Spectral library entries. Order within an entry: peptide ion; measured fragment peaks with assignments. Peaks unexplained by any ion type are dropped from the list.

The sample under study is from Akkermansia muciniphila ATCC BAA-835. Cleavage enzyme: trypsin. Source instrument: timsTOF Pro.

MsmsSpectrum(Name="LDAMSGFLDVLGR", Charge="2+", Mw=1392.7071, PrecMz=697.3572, peaks=[
    (272.161,6,"a3"),
    (300.155,74,"b3"),
    (345.222,5,"y3"),
    (444.291,23,"y4"),
    (518.225,26,"b5"),
    (539.273,11,"y10-NH3 2+"),
    (559.315,68,"y5"),
    (575.241,8,"b6"),
    (672.400,81,"y6"),
    (688.354,9,"parent-H2O 2+"),
    (722.314,17,"b7"),
    (819.470,41,"y7"),
    (876.490,100,"y8"),
    (963.519,95,"y9"),
    (1094.561,59,"y10")
])
Confidence: confident, 99%